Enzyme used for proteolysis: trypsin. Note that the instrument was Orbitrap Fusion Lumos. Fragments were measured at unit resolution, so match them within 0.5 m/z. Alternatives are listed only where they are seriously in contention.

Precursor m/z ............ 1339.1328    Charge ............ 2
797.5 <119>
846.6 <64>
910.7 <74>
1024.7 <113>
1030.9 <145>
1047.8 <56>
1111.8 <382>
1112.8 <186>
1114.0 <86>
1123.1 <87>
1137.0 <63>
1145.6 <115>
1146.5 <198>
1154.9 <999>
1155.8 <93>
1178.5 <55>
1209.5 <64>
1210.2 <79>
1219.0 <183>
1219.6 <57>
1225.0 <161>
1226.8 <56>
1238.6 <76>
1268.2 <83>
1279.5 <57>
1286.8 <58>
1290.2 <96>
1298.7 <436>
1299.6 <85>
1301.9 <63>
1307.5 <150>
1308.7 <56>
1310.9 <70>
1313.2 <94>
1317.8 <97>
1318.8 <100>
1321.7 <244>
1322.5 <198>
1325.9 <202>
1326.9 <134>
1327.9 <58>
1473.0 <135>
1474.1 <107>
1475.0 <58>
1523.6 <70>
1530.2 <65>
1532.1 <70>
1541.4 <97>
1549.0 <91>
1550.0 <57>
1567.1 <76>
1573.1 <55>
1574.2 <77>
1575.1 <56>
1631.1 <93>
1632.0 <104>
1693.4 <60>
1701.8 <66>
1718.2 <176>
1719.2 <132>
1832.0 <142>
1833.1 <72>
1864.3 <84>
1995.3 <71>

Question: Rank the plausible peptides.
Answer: QLQPSEYNSGTFTLSNLGM[+15.9949]FGVDR
Match probability: 99%

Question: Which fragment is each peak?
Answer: 797.5 (y7); 910.7 (y8); 1024.7 (y9); 1111.8 (y10); 1225.0 (y11); 1325.9 (y12); 1473.0 (y13); 1574.2 (y14); 1631.1 (y15); 1718.2 (y16); 1832.0 (y17); 1995.3 (y18); 1154.9 (y21++); 1219.0 (y22++); 846.6 (b7); 1047.8 (b9); 1567.1 (b14); 1030.9 (b9-NH3); 1549.0 (b14-H2O); 1864.3 (b17-NH3); 1112.8 (y10 isotope); 1326.9 (y12 isotope); 1474.1 (y13 isotope); 1575.1 (y14 isotope); 1632.0 (y15 isotope); 1719.2 (y16 isotope); 1833.1 (y17 isotope)

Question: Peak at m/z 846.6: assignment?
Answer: The identity of the m/z 846.6 peak is b7: the first 7 residues (QLQPSEY), charge 1+.

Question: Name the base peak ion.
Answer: At m/z 1154.9: y21++, corresponding to the last 21 residues (PSEYNSGTFTLSNLGMFGVDR), charge 2+.